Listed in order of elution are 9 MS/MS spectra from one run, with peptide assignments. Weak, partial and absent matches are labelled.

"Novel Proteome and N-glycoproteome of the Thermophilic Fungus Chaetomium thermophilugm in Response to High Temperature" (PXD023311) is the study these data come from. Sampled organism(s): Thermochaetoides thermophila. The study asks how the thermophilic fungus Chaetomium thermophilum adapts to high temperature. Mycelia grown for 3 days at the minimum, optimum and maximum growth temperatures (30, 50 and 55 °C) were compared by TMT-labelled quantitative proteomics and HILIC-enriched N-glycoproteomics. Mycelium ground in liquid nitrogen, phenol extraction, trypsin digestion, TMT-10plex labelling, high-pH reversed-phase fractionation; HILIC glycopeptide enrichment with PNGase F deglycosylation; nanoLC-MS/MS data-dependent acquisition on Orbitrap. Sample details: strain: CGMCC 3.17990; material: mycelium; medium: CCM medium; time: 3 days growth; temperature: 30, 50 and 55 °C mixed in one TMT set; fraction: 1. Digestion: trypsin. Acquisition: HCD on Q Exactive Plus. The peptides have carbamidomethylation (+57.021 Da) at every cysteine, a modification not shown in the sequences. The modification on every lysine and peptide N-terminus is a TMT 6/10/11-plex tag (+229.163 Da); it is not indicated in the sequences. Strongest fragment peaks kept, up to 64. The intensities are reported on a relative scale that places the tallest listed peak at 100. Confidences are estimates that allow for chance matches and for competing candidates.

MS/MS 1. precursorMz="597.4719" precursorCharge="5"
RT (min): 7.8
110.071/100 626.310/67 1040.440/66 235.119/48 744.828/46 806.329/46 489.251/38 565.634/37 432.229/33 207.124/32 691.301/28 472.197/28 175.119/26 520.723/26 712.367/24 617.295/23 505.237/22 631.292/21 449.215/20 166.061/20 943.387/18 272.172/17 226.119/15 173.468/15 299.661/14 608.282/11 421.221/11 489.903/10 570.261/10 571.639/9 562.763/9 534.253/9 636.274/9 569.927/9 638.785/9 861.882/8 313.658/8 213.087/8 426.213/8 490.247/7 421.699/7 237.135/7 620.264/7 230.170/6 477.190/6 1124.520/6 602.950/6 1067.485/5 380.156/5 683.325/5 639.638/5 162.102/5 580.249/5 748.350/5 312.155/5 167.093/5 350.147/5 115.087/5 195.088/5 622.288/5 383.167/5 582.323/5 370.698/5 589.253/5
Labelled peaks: 175.12: y(1), 505.24: y(4), 620.26: y(5), 691.30: y(6), 806.33: y(7), 943.39: y(8), 472.20: y(8) 2+, 1040.44: y(9), 520.72: y(9) 2+, 589.25: y(10) 2+, 638.79: y(11) 2+, 744.83: y(13) 2+, 861.88: y(15) 2+, 432.23: b(2), 489.25: b(3), 626.31: b(4), 313.66: b(4) 2+, 426.21: b(6) 2+, 534.25: b(8) 2+, 1124.52: b(9), 562.76: b(9) 2+, 631.29: b(10) 2+, 748.35: b(12) 2+, 569.93: b(14) 3+, 602.95: b(15) 3+, 580.25: y(10)-H2O 2+, 622.29: b(10)-H2O 2+, 167.09: int(GH-CO), 195.09: int(GH), 207.12: int(HP-CO), 213.09: int(PD), 226.12: int(PQ), 235.12: int(HP), 237.14: int(VH), 312.16: int(PDV), 350.15: int(HPD), 449.22: int(HPDV), 636.27: int(PQTN[+0.9840]GH), 683.33: int(PHPDVH), 110.07: imm(H), 230.17: intact tag, 570.26: b(14) 3+ M+1
Suggested sequence: SN[+0.9840]GHPQTN[+0.9840]GHPHPDVHPHDADNTDR (0.95)
Backbone bonds with an ion: 17 of 24
Protein's organism: Chaetomium thermophilum

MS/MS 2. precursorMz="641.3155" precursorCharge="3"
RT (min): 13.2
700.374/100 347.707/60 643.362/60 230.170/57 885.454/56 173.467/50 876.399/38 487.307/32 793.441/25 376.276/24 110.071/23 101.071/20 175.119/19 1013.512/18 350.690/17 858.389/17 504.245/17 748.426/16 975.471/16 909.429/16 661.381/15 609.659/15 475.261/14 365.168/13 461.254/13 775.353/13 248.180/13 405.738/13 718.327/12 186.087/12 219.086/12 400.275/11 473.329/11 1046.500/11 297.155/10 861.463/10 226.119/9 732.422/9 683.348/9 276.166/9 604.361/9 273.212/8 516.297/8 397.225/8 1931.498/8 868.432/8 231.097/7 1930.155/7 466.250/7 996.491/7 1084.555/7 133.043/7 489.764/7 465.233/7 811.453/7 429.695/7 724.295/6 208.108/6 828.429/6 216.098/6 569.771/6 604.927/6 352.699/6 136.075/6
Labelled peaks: 175.12: y(1), 276.17: y(2), 475.26: y(4), 700.37: y(6), 350.69: y(6) 2+, 828.43: y(7), 885.45: y(8), 1013.51: y(9), 1084.56: y(10), 400.28: b(2), 487.31: b(3), 909.43: b(7), 683.35: y(6)-NH3, 868.43: y(8)-NH3, 996.49: y(9)-NH3, 643.36: b(5)-H3PO4, 811.45: b(7)-H3PO4, 297.16: int(PAQ), 101.07: imm(Q), 230.17: intact tag
Suggested sequence: VASSS[+79.9663]PAQGQPQAQTR (0.70); or VASS[+79.9663]SPAQGQPQAQTR (0.30)
Protein's organism: Chaetomium thermophilum

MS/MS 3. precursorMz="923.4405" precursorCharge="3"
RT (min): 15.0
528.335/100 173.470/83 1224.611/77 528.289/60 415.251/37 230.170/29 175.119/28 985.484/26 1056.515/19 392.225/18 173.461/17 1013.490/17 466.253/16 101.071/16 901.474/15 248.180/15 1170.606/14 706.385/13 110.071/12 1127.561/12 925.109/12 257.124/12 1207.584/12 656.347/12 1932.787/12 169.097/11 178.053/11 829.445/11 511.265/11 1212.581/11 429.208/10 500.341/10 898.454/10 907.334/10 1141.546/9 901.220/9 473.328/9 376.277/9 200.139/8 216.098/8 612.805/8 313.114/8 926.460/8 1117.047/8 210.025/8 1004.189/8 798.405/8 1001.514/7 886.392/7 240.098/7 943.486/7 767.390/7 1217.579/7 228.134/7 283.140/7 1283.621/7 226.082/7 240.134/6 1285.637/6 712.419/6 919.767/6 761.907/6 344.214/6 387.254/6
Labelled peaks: 175.12: y(1), 528.29: y(4), 656.35: y(5), 898.45: y(7), 985.48: y(8), 1056.52: y(9), 1127.56: y(10), 1224.61: y(11), 612.81: y(11) 2+, 344.21: b(1), 415.25: b(2), 528.34: b(3), 712.42: b(5), 511.27: y(4)-NH3, 1207.58: y(11)-NH3, 387.25: a(2), 500.34: a(3), 169.10: int(PA), 216.10: int(NT), 240.13: int(PAA), 257.12: int(QQ), 101.07: imm(Q), 230.17: intact tag
Suggested sequence: NALPSN[+0.9840]GNSEN[+0.9840]NTPAASNQQPQQR (0.30); or NALPSN[+0.9840]GN[+0.9840]SENNTPAASNQQPQQR (0.25); or NALPSN[+0.9840]GNSENN[+0.9840]TPAASNQQPQQR (0.15); or NALPSNGN[+0.9840]SEN[+0.9840]NTPAASNQQPQQR (0.05); or another sequence or form (0.25)

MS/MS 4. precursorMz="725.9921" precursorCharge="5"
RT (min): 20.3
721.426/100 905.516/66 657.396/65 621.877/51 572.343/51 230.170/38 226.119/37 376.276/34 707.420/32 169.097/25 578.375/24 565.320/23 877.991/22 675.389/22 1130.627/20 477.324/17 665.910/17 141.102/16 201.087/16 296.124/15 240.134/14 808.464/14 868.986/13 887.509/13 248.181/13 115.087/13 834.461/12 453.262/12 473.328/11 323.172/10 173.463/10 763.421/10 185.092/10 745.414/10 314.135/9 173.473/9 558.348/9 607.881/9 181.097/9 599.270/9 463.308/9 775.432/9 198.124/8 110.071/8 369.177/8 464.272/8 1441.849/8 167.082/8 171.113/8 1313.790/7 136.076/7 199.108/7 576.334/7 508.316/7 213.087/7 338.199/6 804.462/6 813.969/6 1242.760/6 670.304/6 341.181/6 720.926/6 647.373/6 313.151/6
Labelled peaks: 376.28: y(1), 477.32: y(2), 578.38: y(3), 707.42: y(4), 808.46: y(5), 905.52: y(6), 453.26: y(6) 2+, 1130.63: y(8), 508.32: b(5) 2+, 572.34: b(6) 2+, 1242.76: b(7), 621.88: b(7) 2+, 1313.79: b(8), 657.40: b(8) 2+, 1441.85: b(9), 721.43: b(9) 2+, 877.99: b(12) 2+, 887.51: y(6)-H2O, 804.46: b(11)-H2O 2+, 868.99: b(12)-H2O 2+, 141.10: int(PA-CO), 167.08: int(PS-H2O), 169.10: int(PA), 171.11: int(VA), 181.10: int(PT-H2O), 185.09: int(PS), 198.12: int(QP-CO), 199.11: int(PT), 201.09: int(EA), 226.12: int(QP), 240.13: int(PAA), 296.12: int(PSE-H2O), 313.15: int(QPS), 314.14: int(PSE), 323.17: int(PQP), 341.18: int(PAAT), 369.18: int(EPAA), 599.27: int(PAATEE), 230.17: intact tag
Suggested sequence: AKVEEQVAQPSEPAATEEAAPQPTETTK selected as M+1 (0.90)
Backbone bonds with an ion: 13 of 27
Protein's organism: Chaetomium thermophilum

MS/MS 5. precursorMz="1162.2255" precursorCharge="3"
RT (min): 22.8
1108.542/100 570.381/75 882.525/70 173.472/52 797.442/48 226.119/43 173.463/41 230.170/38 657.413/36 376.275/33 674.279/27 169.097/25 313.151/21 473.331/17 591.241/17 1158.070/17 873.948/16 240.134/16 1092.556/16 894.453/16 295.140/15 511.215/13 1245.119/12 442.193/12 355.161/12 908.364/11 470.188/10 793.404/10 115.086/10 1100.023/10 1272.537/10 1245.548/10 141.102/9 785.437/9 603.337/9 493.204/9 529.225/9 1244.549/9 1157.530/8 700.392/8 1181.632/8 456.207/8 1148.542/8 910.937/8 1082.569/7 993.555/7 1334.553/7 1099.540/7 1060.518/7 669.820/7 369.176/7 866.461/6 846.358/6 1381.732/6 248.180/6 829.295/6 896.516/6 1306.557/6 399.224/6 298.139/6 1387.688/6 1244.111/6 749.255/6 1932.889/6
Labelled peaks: 603.34: y(5), 700.39: y(6), 797.44: y(7), 399.22: y(7) 2+, 896.52: y(8), 1381.73: y(13), 1148.54: y(23) 2+, 793.40: b(5), 894.45: b(6), 1092.56: b(8), 866.46: a(6), 230.17: intact tag
Suggested sequence: TNSFNTPTPN[+0.9840]GAEPTTN[+0.9840]GAAADEVVPPPPPHR (0.60); or TNSFNTPTPN[+0.9840]GAEPTTNGAAADEVVPPPPPHR selected as M+1 (0.05); or another sequence or form (0.35)

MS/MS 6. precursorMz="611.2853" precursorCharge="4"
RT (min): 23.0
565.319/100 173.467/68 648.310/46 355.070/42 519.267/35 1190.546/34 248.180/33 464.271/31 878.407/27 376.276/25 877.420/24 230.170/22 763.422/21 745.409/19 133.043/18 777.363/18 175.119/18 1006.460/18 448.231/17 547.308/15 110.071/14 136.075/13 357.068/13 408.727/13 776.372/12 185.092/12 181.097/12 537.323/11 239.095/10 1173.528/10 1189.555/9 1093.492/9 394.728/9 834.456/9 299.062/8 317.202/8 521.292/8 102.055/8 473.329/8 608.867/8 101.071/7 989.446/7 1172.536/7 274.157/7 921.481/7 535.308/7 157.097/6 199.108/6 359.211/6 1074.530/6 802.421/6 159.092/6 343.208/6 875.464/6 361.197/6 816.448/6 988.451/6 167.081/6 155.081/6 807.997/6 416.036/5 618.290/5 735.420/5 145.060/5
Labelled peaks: 175.12: y(1), 361.20: y(2), 448.23: y(3), 519.27: y(4), 648.31: y(5), 776.37: y(6), 877.42: y(7), 1006.46: y(8), 1093.49: y(9), 1190.55: y(10), 317.20: b(1), 464.27: b(2), 565.32: b(3), 763.42: b(5), 834.46: b(6), 921.48: b(7), 988.45: y(8)-H2O, 1172.54: y(10)-H2O, 1173.53: y(10)-NH3, 547.31: b(3)-H2O, 745.41: b(5)-H2O, 816.45: b(6)-H2O, 537.32: a(3), 735.42: a(5), 145.06: int(SG), 157.10: int(PS-CO), 167.08: int(PS-H2O), 181.10: int(TP-H2O), 185.09: int(PS), 199.11: int(TP), 101.07: imm(Q), 102.06: imm(E), 133.04: imm(C(cam)), 159.09: imm(W), 230.17: intact tag
Suggested sequence: SFTPTASGNCPSQ[+0.9840]TQEASWR (0.70); or SFTPTASGNCPSQTQ[+0.9840]EASWR (0.25)
Protein's organism: Chaetomium thermophilum

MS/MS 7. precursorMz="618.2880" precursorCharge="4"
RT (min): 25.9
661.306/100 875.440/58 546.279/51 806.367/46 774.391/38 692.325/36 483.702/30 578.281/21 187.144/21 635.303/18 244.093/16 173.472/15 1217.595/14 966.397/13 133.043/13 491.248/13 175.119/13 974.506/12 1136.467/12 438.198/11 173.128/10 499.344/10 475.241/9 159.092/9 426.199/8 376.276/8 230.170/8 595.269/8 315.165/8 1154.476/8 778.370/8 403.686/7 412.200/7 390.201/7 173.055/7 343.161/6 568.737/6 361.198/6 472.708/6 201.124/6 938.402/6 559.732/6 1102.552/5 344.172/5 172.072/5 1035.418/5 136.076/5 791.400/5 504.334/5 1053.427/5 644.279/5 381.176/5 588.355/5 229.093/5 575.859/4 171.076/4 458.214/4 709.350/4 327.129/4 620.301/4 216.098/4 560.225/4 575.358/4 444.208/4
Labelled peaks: 175.12: y(1), 361.20: y(2), 475.24: y(3), 546.28: y(4), 661.31: y(5), 774.39: y(6), 875.44: y(7), 974.51: y(8), 1217.60: y(11), 390.20: b(1), 491.25: b(2), 578.28: b(3), 635.30: b(4), 692.33: b(5), 806.37: b(6), 966.40: b(7), 1053.43: b(8), 1154.48: b(9), 344.17: y(2)-NH3, 458.21: y(3)-NH3, 644.28: y(5)-NH3, 1035.42: b(8)-H2O, 1136.47: b(9)-H2O, 778.37: a(6), 938.40: a(7), 172.07: int(GN), 173.06: int(N[+0.9840]G), 173.13: int(TV-CO), 201.12: int(TV), 229.09: int(GGN), 244.09: int(N[+0.9840]GA), 343.16: int(VN[+0.9840]GA), 133.04: imm(C(cam)), 159.09: imm(W), 230.17: intact tag
Suggested sequence: CTSGGNCSTVN[+0.9840]GAVTIDANWR (0.90)
Backbone bonds with an ion: 18 of 20
Protein's organism: Chaetomium thermophilum

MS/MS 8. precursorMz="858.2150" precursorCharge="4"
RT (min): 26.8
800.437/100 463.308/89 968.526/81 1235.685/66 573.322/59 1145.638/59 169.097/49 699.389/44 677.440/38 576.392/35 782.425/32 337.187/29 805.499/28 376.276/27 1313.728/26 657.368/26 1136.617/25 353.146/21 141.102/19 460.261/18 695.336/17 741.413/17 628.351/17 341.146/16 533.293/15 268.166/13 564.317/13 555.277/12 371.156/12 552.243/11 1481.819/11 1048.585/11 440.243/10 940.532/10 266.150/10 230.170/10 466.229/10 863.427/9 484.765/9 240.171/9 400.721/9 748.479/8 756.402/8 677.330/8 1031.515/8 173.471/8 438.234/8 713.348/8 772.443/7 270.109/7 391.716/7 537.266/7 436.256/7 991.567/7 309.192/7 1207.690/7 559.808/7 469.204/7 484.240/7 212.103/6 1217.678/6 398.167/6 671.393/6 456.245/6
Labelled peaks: 376.28: y(1), 463.31: y(2), 576.39: y(3), 677.44: y(4), 748.48: y(5), 805.50: y(6), 991.57: y(8), 1048.59: y(9), 1145.64: y(10), 573.32: y(10) 2+, 1313.73: y(12), 657.37: y(12) 2+, 1481.82: y(14), 741.41: y(14) 2+, 460.26: b(2), 628.35: b(4), 699.39: b(5), 800.44: b(6), 968.53: b(8), 1136.62: b(10), 1235.69: b(11), 564.32: y(10)-H2O 2+, 782.43: b(6)-H2O, 1217.68: b(11)-H2O, 671.39: a(5), 772.44: a(6), 940.53: a(8), 1207.69: a(11), 141.10: int(PA-CO), 169.10: int(PA), 212.10: int(PGG), 266.15: int(PAP), 268.17: int(PAV), 270.11: int(PDG), 337.19: int(PAPA), 341.15: int(PGGE), 371.16: int(PDGT), 398.17: int(PGGEG), 436.26: int(PAPAV), 438.23: int(PAATP), 469.20: int(PGGEGA), 484.24: int(PDGTL), 537.27: int(PAVPDG), 555.28: int(PDGTLA), 230.17: intact tag
Suggested sequence: TEPAATPAPAVPDGTLAGTPAPAPGGEGATISK selected as M+1 (0.99)
Backbone bonds with an ion: 18 of 32
Protein's organism: Chaetomium thermophilum

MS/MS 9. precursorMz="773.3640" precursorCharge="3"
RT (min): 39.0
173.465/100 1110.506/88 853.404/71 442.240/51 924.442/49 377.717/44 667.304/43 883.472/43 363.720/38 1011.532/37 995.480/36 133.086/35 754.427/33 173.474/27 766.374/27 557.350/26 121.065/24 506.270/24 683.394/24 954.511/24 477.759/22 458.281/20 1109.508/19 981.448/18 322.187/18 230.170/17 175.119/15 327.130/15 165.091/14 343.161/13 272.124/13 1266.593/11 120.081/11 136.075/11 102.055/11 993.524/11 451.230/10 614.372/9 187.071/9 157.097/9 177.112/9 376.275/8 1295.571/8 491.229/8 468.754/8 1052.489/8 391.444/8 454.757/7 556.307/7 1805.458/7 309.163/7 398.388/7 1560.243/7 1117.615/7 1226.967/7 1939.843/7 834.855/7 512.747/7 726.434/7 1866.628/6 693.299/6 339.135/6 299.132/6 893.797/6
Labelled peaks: 175.12: y(1), 322.19: y(2), 451.23: y(3), 667.30: y(5), 766.37: y(6), 853.40: y(7), 924.44: y(8), 995.48: y(9), 1110.51: y(10), 1266.59: y(12), 458.28: b(2), 557.35: b(3), 614.37: b(4), 981.45: b(7), 1052.49: b(8), 1109.51: b(9), 683.39: b(5)-H3PO4, 754.43: b(6)-H3PO4, 883.47: b(7)-H3PO4, 954.51: b(8)-H3PO4, 1011.53: b(9)-H3PO4, 157.10: int(VG), 187.07: int(DA), 272.12: int(AEA), 343.16: int(AGVD), 102.06: imm(E), 120.08: imm(F), 230.17: intact tag
Suggested sequence: EVVGS[+79.9663]AEAGVDAASVSEEFR (0.99)
Backbone bonds with an ion: 15 of 19
Protein's organism: Gallus gallus